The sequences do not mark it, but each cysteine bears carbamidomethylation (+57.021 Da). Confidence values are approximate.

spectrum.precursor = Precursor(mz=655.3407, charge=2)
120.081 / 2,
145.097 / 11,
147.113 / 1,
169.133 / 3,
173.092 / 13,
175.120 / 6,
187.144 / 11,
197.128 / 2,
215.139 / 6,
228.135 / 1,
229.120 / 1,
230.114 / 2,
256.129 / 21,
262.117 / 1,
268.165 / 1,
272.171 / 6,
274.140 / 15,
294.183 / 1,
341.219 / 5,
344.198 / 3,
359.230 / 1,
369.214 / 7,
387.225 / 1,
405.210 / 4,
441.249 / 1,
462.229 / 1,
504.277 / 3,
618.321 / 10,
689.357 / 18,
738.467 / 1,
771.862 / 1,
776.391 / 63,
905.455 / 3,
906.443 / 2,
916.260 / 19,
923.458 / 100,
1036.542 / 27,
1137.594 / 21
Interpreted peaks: y8 = 923.458; y7 = 776.391; y9 = 1036.542; b3-H2O = 256.129; y10 = 1137.594; y6 = 689.357; b3 = 274.140; b2 = 173.092; internal-TL-CO = 187.144; a2 = 145.097; y5 = 618.321; b4-H2O = 369.214; internal-TL = 215.139; y1 = 175.120; y3 = 405.210; y4 = 504.277; Imm-F = 120.081; internal-TL-H2O = 197.128; y8^2 = 462.229; b4 = 387.225; a4 = 359.230
Ranking:
#1 TATLFSANVTER - 99%
Modifications: none | Molecular formula: C56H92N16O20 | Error: -0.4 ppm | Matched intensity: 86% | Bonds covered: 9 of 11 | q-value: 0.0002 | Organism: Trichoplusia ni

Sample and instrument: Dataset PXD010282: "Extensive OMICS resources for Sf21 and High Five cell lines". Species in the dataset: Spodoptera frugiperda and Trichoplusia ni. Digestion protease: trypsin. Processing: isotope clusters collapsed and converted to charge 1; other peaks left as measured.